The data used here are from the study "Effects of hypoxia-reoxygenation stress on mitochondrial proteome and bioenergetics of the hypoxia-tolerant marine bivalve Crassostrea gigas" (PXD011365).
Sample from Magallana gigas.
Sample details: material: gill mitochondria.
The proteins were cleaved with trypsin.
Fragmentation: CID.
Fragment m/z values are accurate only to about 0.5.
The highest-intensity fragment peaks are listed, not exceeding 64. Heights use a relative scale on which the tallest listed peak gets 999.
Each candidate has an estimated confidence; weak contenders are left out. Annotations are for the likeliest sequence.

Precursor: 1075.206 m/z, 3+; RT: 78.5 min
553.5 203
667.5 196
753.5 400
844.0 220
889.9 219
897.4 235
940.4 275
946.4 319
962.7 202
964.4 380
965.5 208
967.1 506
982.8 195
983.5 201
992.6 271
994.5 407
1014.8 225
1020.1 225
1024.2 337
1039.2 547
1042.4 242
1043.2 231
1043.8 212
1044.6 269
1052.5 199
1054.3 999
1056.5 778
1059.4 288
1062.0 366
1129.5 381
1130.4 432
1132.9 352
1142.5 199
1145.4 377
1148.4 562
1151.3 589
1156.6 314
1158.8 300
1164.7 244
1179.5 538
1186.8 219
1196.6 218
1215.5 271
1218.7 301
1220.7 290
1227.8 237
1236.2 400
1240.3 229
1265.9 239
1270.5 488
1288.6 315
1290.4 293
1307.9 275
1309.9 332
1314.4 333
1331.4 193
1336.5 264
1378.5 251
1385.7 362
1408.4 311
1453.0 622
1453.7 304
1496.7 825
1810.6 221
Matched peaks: b27++ or y27++ at 1496.7; b26++ at 1453.0; b21++ at 1179.5; b20++ at 1130.4; y7 at 753.5; b22++ at 1236.2; b9 at 1129.5; a10 at 1215.5; b24++ at 1336.5; y11 at 1164.7; y5 at 553.5
Rank 1: MTQIMFETFNAPAMYVAIQAVLSLYASGR (0.90)
Molecular formula: C146H227N35O41S3
Theoretical neutral mass: 3222.5916 Da
Bonds covered: 7 of 28
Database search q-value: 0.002
Residues the ladder does not order: M1-F9, N10-I18, Q19-A20, S23-L24, Y25-A26, S27-R29